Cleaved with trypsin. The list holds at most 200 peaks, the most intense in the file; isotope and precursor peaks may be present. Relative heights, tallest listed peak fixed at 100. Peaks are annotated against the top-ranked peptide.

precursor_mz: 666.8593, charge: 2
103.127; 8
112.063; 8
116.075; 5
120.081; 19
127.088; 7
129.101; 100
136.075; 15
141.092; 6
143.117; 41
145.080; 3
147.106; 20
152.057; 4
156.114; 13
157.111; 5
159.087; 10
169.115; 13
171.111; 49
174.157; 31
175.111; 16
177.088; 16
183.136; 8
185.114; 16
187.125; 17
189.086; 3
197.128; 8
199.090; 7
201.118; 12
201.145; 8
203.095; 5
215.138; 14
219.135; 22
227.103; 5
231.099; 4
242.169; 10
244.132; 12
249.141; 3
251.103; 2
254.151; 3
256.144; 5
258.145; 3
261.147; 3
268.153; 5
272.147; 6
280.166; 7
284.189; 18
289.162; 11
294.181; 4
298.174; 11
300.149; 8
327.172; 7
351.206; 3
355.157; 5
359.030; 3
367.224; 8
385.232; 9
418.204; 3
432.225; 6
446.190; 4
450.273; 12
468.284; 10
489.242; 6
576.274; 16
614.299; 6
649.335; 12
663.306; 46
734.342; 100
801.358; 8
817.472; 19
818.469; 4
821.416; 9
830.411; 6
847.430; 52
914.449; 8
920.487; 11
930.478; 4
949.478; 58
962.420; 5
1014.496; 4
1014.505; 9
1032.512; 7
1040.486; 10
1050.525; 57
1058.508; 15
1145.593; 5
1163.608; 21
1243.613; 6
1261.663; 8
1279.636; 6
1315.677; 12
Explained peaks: 143.117 a2; 171.111 b2; 289.162 y2; 418.204 y3; 468.284 b5-H2O; 489.242 y4; 576.274 y5; 663.306 y6; 734.342 y7; 847.430 y8
Putative IDs:
  AVLTTIASSAENR: firm
Chemical formula: C55H97N17O21; Precursor error: -0.3 ppm; Matched intensity: 27%; Cleavages seen: 8 of 12; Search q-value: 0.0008; Measured neutral mass: 1331.704 Da; Residues the ladder does not order: A1-V2, L3-T5, N12-R13